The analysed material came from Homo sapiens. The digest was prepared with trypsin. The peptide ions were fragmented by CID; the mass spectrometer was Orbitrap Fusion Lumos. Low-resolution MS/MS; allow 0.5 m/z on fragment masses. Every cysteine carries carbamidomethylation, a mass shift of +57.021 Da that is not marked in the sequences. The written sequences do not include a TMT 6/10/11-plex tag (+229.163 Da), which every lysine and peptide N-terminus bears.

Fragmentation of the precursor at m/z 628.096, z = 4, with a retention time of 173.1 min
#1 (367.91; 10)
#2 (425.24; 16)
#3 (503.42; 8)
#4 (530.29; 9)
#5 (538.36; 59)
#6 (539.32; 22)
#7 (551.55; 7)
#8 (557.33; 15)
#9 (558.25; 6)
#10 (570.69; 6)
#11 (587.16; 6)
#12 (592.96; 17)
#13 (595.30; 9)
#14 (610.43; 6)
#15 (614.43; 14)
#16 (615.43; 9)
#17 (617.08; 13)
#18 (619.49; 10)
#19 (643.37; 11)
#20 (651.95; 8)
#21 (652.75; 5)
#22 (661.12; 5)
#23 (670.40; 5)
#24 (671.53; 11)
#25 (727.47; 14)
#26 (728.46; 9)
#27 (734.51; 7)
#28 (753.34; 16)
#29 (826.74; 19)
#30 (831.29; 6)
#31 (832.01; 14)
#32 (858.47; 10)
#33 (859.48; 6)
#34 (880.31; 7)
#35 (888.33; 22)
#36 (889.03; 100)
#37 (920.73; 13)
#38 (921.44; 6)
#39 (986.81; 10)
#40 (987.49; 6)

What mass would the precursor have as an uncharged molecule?
Neutral mass: 2508.355 Da; formula: (m/z − 1.00728) × 4.

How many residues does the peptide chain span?
19 residues long.

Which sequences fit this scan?
EVVLGMFYLHDQNPVLLHR, 0.99

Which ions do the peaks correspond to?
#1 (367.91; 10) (y6^2)
#2 (425.24; 16) (y3)
#3 (503.42; 8) (?)
#4 (530.29; 9) (?)
#5 (538.36; 59) (y4)
#6 (539.32; 22) (?)
#7 (551.55; 7) (?)
#8 (557.33; 15) (b3)
#9 (558.25; 6) (b3 iso1)
#10 (570.69; 6) (?)
#11 (587.16; 6) (?)
#12 (592.96; 17) (?)
#13 (595.30; 9) (y14^3)
#14 (610.43; 6) (?)
#15 (614.43; 14) (?)
#16 (615.43; 9) (?)
#17 (617.08; 13) (?)
#18 (619.49; 10) (?)
#19 (643.37; 11) (?)
#20 (651.95; 8) (?)
#21 (652.75; 5) (?)
#22 (661.12; 5) (?)
#23 (670.40; 5) (b4)
#24 (671.53; 11) (y11^2)
#25 (727.47; 14) (b5)
#26 (728.46; 9) (b5 iso1)
#27 (734.51; 7) (y6)
#28 (753.34; 16) (y12^2)
#29 (826.74; 19) (y13^2)
#30 (831.29; 6) (?)
#31 (832.01; 14) (?)
#32 (858.47; 10) (b6)
#33 (859.48; 6) (b6 iso1)
#34 (880.31; 7) (?)
#35 (888.33; 22) (b13^2)
#36 (889.03; 100) (?)
#37 (920.73; 13) (y15^2)
#38 (921.44; 6) (?)
#39 (986.81; 10) (b15^2)
#40 (987.49; 6) (b7-H2O)

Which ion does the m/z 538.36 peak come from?
m/z 538.36 is y4: the last 4 residues (LLHR), charge 1+.

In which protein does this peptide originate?
Receptor-interacting serine/threonine-protein kinase 3 (RIPK3, Q9Y572), residues 123 to 141.

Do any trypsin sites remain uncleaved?
None present.